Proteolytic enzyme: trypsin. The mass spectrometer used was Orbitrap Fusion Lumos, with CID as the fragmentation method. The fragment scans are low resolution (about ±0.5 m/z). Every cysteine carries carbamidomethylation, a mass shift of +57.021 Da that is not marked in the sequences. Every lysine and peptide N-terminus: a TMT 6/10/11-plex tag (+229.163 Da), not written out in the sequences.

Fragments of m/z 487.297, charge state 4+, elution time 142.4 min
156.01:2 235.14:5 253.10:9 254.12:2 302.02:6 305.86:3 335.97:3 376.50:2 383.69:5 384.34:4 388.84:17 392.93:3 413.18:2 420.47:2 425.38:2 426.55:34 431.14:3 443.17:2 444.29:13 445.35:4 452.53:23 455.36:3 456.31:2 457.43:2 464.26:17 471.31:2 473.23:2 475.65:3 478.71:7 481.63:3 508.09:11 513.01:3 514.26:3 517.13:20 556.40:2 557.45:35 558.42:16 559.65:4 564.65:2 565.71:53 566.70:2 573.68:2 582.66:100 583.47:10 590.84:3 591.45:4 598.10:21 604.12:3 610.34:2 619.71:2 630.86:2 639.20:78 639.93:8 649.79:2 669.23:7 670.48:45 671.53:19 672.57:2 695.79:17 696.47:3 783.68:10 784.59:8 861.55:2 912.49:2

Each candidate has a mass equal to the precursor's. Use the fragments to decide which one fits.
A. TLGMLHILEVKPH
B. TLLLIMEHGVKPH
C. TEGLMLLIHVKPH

Best fit: B
Matched b and y ions per candidate: 9 for A, 23 for B and 10 for C.

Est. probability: 0.99
Identified fragments:
y(8)^2+ 582.66
y(9)^2+ 639.20
b(11)^3+ 565.71
b(4) 670.48
b(3) 557.45
y(9)^3+ 426.55
y(6)^2+ 452.53
b(12)^3+ 598.10
y(7)^2+ 517.13
b(4) iso1 671.53
y(8)^3+ 388.84
y(10)^2+ 695.79
y(10)^3+ 464.26
b(3) iso1 558.42
b(2) 444.29
b(5) 783.68
y(2) 253.10
y(2)-H2O 235.14
b(2) iso1 445.35
b(8)^2+ 590.84
y(1) 156.01